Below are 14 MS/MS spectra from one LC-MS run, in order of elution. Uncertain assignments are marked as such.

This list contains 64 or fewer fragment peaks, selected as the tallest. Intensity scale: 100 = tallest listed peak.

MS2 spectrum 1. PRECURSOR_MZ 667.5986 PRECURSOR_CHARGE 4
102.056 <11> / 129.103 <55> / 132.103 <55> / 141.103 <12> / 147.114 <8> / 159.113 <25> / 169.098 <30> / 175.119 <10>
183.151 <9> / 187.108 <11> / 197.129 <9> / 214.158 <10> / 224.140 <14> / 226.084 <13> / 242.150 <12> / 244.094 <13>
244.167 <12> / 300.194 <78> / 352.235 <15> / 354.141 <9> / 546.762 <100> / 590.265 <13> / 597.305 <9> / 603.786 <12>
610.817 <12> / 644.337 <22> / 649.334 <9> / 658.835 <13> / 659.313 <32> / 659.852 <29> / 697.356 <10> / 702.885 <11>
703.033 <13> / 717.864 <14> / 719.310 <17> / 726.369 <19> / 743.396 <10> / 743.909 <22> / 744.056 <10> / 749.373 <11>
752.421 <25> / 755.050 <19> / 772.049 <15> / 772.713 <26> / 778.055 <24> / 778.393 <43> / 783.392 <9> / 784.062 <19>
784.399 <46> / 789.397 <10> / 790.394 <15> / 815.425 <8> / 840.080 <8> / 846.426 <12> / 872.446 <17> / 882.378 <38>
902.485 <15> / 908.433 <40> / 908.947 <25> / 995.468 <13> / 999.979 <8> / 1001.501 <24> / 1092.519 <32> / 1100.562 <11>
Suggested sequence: QLKPVPAENRGDVVKSDSGESSSPAL - about even, 60%
Observed mass: 2666.365 Da
Fragment annotation: y(1) +L (132.103), y(3) +PA (300.194), b(2) +QL (242.150), b(13)^2 (702.885), b(14)^2 +V (752.421), b(20)^3 (703.033), y(22)-NH3^2 (1092.519), b(2)-H2O (224.140), b(3)-H2O (352.235), b(14)-NH3^2 (743.909), a(2) (214.158), immonium E (102.056)

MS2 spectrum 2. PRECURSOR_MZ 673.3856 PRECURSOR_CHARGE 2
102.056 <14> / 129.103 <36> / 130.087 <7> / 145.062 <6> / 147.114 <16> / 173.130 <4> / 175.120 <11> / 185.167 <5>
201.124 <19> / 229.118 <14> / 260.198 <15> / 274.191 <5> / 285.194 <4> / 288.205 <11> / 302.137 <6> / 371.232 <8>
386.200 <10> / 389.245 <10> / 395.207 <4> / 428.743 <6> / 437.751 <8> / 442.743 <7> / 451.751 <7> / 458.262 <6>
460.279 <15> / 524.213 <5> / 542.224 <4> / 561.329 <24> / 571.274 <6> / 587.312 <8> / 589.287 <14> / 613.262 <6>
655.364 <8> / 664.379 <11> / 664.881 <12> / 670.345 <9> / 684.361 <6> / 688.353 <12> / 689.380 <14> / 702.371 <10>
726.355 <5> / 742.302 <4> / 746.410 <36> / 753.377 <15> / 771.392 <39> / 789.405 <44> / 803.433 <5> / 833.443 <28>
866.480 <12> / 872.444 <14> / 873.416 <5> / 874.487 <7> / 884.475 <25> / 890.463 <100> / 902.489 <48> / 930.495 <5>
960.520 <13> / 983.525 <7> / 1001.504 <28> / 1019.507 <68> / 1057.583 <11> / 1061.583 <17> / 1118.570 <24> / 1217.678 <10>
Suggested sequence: KGVTGTIYHTLR - highly likely, 90%
Backbone bonds with an ion: 5 of 11
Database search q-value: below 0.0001
Source protein: Alanine--tRNA ligase (alaS, A0A8S0WYL7)
Observed mass: 1344.757 Da
Fragment annotation: y(1) +R (175.120), y(2) +L (288.205), y(5) +YHT (689.380), y(9) (1061.583), y(11) +GV (1217.678), b(3) +KGV (285.194), b(8)-NH3 (803.433), precursor-H2O^2 (664.379), precursor-NH3^2 (664.881)
Likely co-fragmented peptide: VTKEETTIVEGSGQTAEIK/3 at m/z 674.02, with y(1) (147.114), b(2) (201.124), y(2) (260.198), y(3) (389.245), b(4) (458.262), y(4) (460.279), y(5) (561.329), b(5) (587.312), b(6) (688.353), y(7) (746.410), b(7) (789.405), y(8) (833.443), y(9) (890.463), b(8) (902.489), y(10) (1019.507), y(11) (1118.570)

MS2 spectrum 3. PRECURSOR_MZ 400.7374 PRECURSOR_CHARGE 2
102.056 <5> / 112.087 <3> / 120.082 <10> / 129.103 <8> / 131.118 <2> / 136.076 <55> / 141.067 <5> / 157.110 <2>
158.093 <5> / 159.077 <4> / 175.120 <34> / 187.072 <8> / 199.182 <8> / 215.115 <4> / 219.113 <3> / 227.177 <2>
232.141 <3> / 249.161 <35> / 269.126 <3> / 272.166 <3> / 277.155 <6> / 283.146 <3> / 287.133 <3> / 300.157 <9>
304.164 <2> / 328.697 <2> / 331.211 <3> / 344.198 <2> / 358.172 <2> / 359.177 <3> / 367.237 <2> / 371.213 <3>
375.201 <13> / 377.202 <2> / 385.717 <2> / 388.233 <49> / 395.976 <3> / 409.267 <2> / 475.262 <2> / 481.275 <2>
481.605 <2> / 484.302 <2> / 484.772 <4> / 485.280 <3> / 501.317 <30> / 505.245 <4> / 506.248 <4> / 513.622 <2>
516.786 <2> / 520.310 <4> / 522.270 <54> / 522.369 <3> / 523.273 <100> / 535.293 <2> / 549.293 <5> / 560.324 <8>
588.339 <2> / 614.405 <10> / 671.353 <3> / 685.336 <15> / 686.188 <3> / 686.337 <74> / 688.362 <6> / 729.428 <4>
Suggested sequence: ADLIGVGR - almost certain, 99%
Backbone bonds with an ion: 7 of 7
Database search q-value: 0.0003
Source protein: NADH oxidase (DEACI_1308, A0A8S0W3M4)
Observed mass: 799.460 Da
Fragment annotation: y(1) +R (175.120), y(2) +G (232.141), y(3) +V (331.211), y(4) +G (388.233), y(5) +I (501.317), y(6) +L (614.405), y(7) +D (729.428), b(2) +AD (187.072), b(3) +L (300.157), y(1)-H2O (157.110), y(1)-NH3 (158.093), y(2)-NH3 (215.115), a(2) (159.077), immonium R-NH3 (112.087)

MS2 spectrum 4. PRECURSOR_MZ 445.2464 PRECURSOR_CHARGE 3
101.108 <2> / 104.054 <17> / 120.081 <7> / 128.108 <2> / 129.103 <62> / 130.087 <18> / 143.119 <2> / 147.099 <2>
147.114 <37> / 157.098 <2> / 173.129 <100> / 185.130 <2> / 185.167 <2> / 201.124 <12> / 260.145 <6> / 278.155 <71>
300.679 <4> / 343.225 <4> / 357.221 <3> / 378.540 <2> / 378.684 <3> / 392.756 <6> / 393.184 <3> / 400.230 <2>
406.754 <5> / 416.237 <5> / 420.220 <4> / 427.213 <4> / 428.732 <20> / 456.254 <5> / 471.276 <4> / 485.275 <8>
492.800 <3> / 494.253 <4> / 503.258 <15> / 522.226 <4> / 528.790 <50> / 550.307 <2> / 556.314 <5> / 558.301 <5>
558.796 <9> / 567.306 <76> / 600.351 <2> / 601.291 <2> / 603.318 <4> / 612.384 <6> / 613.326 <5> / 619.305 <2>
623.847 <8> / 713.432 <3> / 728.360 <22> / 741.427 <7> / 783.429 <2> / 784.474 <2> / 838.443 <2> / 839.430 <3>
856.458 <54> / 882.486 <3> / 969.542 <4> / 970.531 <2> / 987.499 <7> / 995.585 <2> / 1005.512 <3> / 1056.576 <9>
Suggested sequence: SLKDRLVEDMK - almost certain, 99%
Backbone bonds with an ion: 9 of 10
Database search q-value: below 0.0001
Source protein: Aspartyl/glutamyl-tRNA amidotransferase subunit B-related protein (DEACI_1271, A0A8S0Y0U8)
Observed mass: 1332.717 Da
Fragment annotation: y(1) +K (147.114), y(2) +M (278.155), y(3) +D (393.184), y(4) +E (522.226), y(8) (1005.512), y(8)^2 (503.258), y(9)^2 +K (567.306), y(9)^3 (378.540), y(10)^2 +L (623.847), y(10)^3 (416.237), b(2) +SL (201.124), b(5) +KDR (600.351), b(5)^2 (300.679), b(6) +L (713.432), b(6)^2 (357.221), b(7)^2 +V (406.754), b(8)^2 +E (471.276), b(9) +D (1056.576), b(9)^2 (528.790), y(1)-H2O (129.103), y(1)-NH3 (130.087), y(2)-H2O (260.145), y(8)-H2O (987.499), y(8)-H2O^2 (494.253), y(9)-H2O^2 (558.301), y(9)-NH3^2 (558.796), a(2) (173.129), int KDR (400.230), immonium K (101.108), immonium M (104.054)

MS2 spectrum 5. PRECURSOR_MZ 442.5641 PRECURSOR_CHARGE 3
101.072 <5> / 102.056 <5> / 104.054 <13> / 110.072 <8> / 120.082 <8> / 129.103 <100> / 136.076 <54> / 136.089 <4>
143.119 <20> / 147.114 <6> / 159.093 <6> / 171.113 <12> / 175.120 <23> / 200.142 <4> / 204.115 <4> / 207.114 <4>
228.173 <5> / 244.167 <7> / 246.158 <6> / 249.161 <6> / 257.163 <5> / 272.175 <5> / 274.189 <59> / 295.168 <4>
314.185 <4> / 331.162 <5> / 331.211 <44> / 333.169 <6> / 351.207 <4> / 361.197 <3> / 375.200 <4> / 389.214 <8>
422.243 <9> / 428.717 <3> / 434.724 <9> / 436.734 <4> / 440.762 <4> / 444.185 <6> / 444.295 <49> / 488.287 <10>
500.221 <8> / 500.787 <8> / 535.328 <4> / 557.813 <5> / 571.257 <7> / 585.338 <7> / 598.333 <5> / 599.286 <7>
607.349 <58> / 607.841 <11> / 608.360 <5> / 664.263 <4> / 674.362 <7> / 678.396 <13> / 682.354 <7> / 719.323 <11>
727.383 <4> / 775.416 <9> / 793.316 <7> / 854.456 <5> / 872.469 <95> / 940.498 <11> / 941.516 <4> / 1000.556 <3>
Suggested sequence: MKEMQAYIGVR - almost certain, 98%
Backbone bonds with an ion: 6 of 10
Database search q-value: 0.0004
Source protein: Peptidase M29 aminopeptidase II (DEACI_1959, A0A8S0W925)
Observed mass: 1324.670 Da
Fragment annotation: y(1) +R (175.120), y(2) +V (274.189), y(3) +G (331.211), y(4) +I (444.295), y(6) +AY (678.396), b(6) (719.323), y(2)-NH3 (257.163), y(3)-NH3 (314.185), a(3) (361.197), immonium Q (101.072), immonium E (102.056), immonium M (104.054), immonium Y (136.076)
Likely co-fragmented peptide: IGGVKPTWVDVR/3 at m/z 442.92, with b(2) (171.113), y(3) (389.214), y(4) (488.287), y(5) (674.362), y(6) (775.416), y(7) (872.469), y(8) (1000.556)

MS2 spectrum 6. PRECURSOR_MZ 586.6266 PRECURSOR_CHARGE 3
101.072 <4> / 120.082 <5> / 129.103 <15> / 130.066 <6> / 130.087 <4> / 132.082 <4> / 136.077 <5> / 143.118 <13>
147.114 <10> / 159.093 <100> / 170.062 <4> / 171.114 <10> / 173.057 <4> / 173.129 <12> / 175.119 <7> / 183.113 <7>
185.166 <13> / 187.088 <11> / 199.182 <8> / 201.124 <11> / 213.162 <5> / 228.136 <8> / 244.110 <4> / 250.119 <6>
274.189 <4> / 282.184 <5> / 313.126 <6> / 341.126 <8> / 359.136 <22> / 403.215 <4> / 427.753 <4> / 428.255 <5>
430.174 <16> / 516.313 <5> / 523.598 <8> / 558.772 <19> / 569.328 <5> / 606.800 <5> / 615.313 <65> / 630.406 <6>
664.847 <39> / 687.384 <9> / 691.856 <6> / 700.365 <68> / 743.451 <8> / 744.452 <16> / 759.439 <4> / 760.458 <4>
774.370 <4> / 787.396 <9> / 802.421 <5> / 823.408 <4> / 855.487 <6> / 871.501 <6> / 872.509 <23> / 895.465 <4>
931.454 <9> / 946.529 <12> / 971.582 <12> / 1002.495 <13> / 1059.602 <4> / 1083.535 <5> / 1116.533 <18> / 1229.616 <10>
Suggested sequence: DGWAVLNAEDRPSAEK - almost certain, 99%
Backbone bonds with an ion: 9 of 15
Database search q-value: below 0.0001
Source protein: UDP-N-acetylmuramoyl-tripeptide--D-alanyl-D-alanine ligase (murF, A0A8S0WHS8)
Observed mass: 1756.858 Da
Fragment annotation: y(1) +K (147.114), y(6) (687.384), y(8) +ED (931.454), y(9) +A (1002.495), y(10) +N (1116.533), y(10)^2 (558.772), y(11) +L (1229.616), y(11)^2 (615.313), y(12)^2 +V (664.847), y(13)^2 +A (700.365), b(2) +DG (173.057), b(3) +W (359.136), b(4) +A (430.174), y(1)-H2O (129.103), y(1)-NH3 (130.087), y(2)-NH3^2 (130.066), y(11)-NH3^2 (606.800), y(13)-NH3^2 (691.856), b(3)-H2O (341.126), int AV-CO (143.118), int AV (171.114), int VL-CO (185.166), int VL (213.162), int LN (228.136), int GW (244.110), immonium W (159.093)
Likely co-fragmented peptide: VTVQNLEIVR/2 at m/z 585.85, with y(1) (175.119), b(2) (201.124), y(2) (274.189), b(4) (428.255), y(4) (516.313), y(6) (743.451), y(7) (871.501)

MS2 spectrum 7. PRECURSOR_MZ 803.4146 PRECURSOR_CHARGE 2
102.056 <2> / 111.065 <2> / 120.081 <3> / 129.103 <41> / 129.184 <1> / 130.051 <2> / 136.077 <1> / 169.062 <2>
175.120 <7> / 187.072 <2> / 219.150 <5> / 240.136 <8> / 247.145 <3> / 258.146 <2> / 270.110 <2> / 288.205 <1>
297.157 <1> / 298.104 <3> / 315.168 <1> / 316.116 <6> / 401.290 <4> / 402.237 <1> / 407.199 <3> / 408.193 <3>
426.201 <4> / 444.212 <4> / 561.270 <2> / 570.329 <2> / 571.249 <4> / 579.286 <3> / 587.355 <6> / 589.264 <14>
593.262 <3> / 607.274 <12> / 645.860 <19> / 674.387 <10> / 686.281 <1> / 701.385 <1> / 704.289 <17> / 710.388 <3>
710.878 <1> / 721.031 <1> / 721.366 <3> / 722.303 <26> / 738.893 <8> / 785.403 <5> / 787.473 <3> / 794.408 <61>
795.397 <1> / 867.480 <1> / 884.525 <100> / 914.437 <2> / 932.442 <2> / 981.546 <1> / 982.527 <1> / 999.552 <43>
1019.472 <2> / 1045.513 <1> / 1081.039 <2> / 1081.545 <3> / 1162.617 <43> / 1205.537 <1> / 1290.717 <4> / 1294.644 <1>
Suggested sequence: EGEKYDPLSGELIR - almost certain, 99%
Backbone bonds with an ion: 12 of 13
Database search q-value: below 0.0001
Source protein: glycerol-3-phosphate dehydrogenase (DEACI_1301, A0A8S0W2E3)
Observed mass: 1604.815 Da
Fragment annotation: y(1) +R (175.120), y(2) +I (288.205), y(3) +L (401.290), y(5) +GE (587.355), y(6) +S (674.387), y(7) +L (787.473), y(8) +P (884.525), y(9) +D (999.552), y(10) +Y (1162.617), y(11) +K (1290.717), y(11)^2 (645.860), y(12)^2 +E (710.388), y(13)^2 +G (738.893), b(2) +EG (187.072), b(3) +E (316.116), b(4) +K (444.212), b(5) +Y (607.274), b(6) +D (722.303), b(8) +PL (932.442), b(9) +S (1019.472), b(11) +GE (1205.537), y(5)-NH3 (570.329), y(9)-H2O (981.546), y(9)-NH3 (982.527), b(2)-H2O (169.062), b(3)-H2O (298.104), b(4)-H2O (426.201), b(5)-H2O (589.264), b(6)-H2O (704.289), b(8)-H2O (914.437), a(1) (102.056), precursor-H2O^2 (794.408), int EK-H2O (240.136), int EK (258.146), int GEK-H2O (297.157), int GEK (315.168), immonium Y (136.077)

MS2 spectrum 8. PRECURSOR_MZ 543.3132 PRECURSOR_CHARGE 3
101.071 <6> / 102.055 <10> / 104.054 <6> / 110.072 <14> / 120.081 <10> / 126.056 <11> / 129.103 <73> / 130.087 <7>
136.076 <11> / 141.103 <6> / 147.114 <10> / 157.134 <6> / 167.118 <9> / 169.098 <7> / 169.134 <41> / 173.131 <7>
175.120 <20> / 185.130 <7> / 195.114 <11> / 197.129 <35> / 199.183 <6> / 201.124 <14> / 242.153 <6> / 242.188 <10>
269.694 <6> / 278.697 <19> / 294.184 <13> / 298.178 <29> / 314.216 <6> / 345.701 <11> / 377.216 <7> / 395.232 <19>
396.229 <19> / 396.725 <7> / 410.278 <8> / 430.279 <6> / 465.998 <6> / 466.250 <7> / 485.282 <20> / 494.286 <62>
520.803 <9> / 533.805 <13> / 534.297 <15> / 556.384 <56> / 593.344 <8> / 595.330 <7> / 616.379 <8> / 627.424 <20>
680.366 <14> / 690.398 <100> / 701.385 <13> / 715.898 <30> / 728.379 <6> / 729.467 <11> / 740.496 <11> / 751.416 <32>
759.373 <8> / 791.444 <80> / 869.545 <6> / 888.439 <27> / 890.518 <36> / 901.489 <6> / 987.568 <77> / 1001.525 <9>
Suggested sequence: LKWMAEELAPALKK - highly likely, 90%
Backbone bonds with an ion: 6 of 13
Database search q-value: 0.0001
Source protein: Succinyl-CoA synthetase, alpha subunit (DEACI_1600, A0A8S0XWC9)
Observed mass: 1626.918 Da
Fragment annotation: y(1) +K (147.114), y(5) (556.384), y(5)^2 (278.697), y(6) +A (627.424), y(6)^2 (314.216), y(7) +L (740.496), y(8) +E (869.545), b(2) +LK (242.188), b(7) (888.439), b(8) +L (1001.525), y(1)-H2O (129.103), y(1)-NH3 (130.087), immonium E (102.055), immonium M (104.054)

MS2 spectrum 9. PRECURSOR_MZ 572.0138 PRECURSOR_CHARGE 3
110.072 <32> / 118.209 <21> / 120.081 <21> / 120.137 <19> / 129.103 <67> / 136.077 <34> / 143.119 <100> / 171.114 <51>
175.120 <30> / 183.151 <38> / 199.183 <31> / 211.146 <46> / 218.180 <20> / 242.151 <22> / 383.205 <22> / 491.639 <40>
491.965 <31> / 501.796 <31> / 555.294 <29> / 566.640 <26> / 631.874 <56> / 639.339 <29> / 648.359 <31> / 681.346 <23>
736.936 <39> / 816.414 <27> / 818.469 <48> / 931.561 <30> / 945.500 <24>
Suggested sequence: GLAPLLFALGIHHVGAK - highly likely, 90%
Backbone bonds with an ion: 7 of 16
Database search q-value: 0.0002
Source protein: DNA ligase (ligA, A0A8S0XZ62)
Observed mass: 1713.020 Da
Fragment annotation: y(6) (648.359), y(8) +GI (818.469), y(9) +L (931.561), y(10)^2 +A (501.796), y(12)^2 +LF (631.874), y(14)^2 +PL (736.936), b(2) +GL (171.114), b(3) +A (242.151), y(1)-H2O (129.103), a(2) (143.119), int PL-CO (183.151), int PL (211.146), immonium H (110.072), immonium F (120.081)

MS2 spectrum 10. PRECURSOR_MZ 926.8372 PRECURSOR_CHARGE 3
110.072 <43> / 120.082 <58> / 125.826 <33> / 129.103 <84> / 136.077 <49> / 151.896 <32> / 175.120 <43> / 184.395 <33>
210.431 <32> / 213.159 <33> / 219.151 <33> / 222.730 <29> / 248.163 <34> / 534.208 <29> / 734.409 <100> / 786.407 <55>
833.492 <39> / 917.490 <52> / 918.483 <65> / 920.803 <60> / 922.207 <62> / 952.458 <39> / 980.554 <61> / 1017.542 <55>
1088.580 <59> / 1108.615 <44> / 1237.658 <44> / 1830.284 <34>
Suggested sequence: AFIGSNTNLVAPVTVGEGAFVGAGSTITK - highly likely, 90%
Backbone bonds with an ion: 9 of 28
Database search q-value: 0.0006
Source protein: Bifunctional protein GlmU (glmU, A0A8S0WVV4)
Observed mass: 2777.490 Da
Fragment annotation: y(2) +TK (248.163), y(8) (734.409), y(9) +V (833.492), y(10) +F (980.554), y(12) +GA (1108.615), y(13) +E (1237.658), b(9) (918.483), b(10) +V (1017.542), b(11) +A (1088.580), y(1)-H2O (129.103), immonium F (120.082)

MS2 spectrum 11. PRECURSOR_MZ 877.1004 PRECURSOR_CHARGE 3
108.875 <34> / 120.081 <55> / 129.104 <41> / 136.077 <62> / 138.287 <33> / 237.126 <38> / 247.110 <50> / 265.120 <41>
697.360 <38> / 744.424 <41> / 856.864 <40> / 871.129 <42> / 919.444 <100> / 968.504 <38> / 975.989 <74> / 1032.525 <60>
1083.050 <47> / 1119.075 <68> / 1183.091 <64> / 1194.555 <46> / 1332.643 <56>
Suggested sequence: YTEATLLSAMESPGKFIEDEELR - about even, 60%
Observed mass: 2628.279 Da
Fragment annotation: y(16)^2 (919.444), y(17)^2 +L (975.989), y(18)^2 +L (1032.525), y(19)^2 +T (1083.050), y(21)^2 +EA (1183.091), b(2) +YT (265.120), b(2)-H2O (247.110), a(2) (237.126), immonium F (120.081), immonium Y (136.077)

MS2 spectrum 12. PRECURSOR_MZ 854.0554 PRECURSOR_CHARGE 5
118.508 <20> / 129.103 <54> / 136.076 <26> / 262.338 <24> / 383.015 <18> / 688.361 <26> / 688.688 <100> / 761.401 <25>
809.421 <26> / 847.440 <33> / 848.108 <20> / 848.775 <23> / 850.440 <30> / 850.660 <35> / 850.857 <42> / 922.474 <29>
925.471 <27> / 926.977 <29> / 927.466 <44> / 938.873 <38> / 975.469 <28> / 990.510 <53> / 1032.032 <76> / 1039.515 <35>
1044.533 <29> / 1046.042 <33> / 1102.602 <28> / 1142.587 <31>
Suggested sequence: ASDIHLSVESPPVFRVDGALLPLSEDKLSRTDVEEFAAR - about even, 60%
Observed mass: 4265.241 Da
Fragment annotation: y(13)^2 (761.401), y(16)^2 +SED (926.977), y(18)^2 +PL (1032.032), y(18)^3 (688.361), b(10) (1039.515), b(17)^2 (925.471), b(20)^2 +GAL (1046.042), b(21)^2 +L (1102.602), b(15)-H2O^2 (809.421), b(22)-NH3^2 (1142.587), precursor-H2O^5 (850.440), precursor-NH3^5 (850.660), precursor-NH3^5 isotope (850.857)

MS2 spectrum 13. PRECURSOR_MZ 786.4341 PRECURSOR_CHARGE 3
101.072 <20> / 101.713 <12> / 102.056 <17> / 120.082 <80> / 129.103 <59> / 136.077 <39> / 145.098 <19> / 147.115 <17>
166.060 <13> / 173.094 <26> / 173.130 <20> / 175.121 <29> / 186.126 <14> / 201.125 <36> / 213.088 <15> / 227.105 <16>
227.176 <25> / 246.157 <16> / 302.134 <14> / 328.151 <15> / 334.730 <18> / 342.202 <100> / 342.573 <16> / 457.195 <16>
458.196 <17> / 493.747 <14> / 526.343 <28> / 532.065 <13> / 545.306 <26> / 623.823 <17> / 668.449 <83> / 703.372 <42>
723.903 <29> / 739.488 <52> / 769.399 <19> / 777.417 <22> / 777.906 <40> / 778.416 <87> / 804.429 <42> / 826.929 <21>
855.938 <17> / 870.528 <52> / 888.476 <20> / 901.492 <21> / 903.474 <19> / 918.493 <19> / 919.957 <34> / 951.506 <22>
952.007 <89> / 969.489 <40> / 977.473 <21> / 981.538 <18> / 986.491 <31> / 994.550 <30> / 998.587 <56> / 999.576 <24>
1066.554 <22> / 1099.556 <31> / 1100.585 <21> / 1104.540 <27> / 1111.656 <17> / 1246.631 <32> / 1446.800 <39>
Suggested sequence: AHPSPLNGPDLFIQMAPIVALR - highly likely, 90%
Backbone bonds with an ion: 8 of 21
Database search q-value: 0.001
Source protein: Benzoyl-CoA reductase subunit B (DEACI_1856, A0A8S0VWT2)
Observed mass: 2356.280 Da
Fragment annotation: y(1) +R (175.121), y(6) (668.449), y(6)^2 (334.730), y(7) +A (739.488), y(8) +M (870.528), y(9) +Q (998.587), b(10)^2 (493.747), b(11) +L (1099.556), b(12) +F (1246.631), b(12)^2 (623.823), immonium Q (101.072), immonium F (120.082)

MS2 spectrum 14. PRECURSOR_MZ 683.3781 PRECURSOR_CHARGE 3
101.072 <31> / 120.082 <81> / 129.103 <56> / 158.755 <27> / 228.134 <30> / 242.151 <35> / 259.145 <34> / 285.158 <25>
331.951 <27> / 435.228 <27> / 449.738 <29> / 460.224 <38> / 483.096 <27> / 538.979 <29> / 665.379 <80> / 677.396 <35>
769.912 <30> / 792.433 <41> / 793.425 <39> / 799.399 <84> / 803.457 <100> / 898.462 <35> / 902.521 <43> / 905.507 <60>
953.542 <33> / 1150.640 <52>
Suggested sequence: DAEKAVNAVFTVIEETLAK - about even, 60%
Observed mass: 2047.112 Da
Fragment annotation: y(7) (803.457), y(8) +V (902.521), y(10) +FT (1150.640), b(8) (799.399), b(9) +V (898.462), b(9)^2 (449.738), y(1)-H2O (129.103), int AVN (285.158), immonium F (120.082)

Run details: The sample is from Acididesulfobacillus acetoxydans. Sample details: strain: DSM 29876; material: cells; medium: anoxic basal medium with glycerol and yeast extract; time: mid-exponential phase; treatment: nitrate as electron acceptor (20 mM nitrate). Cleavage enzyme: trypsin. Acquired on Orbitrap Exploris 480 with HCD.